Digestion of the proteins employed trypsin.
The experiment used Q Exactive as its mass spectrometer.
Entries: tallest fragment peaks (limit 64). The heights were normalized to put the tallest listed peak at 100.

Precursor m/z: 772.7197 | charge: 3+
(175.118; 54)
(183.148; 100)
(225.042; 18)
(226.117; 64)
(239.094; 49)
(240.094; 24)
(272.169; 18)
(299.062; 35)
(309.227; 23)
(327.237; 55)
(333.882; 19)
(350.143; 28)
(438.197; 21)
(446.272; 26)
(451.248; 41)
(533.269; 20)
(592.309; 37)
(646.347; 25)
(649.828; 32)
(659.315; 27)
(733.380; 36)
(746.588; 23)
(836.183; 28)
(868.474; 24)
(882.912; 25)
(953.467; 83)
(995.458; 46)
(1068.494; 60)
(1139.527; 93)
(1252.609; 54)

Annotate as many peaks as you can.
{"175.12": "y1 +R", "446.27": "y4 +VAT", "646.35": "y6 +AE", "733.38": "y7 +S", "953.47": "y9 +GY", "1068.49": "y10 +N(deam)", "1139.53": "y11 +A", "1252.61": "y12 +L", "882.91": "y16^2", "995.46": "y18^2 +PQ", "327.24": "b3 +KVV", "451.25": "b8^2", "309.23": "b3-18", "226.12": "internal PQ", "350.14": "internal PDH", "438.20": "internal PQPD"}

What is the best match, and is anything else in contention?
KVVPQPDHYLAN(deam)GYSAEVATR (99%)

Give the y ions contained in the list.
y1, y4, y6, y7, y9, y10, y11, y12, y16 and y18.

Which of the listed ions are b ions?
b3 and b8.

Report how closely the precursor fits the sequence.
Theoretical m/z = 772.7255, thus error = -7.5 ppm.

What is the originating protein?
Putative NADH-quinone oxidoreductase, subunit G (NITMOv2_0163, A0A0K2G6N0), residues 752 to 772.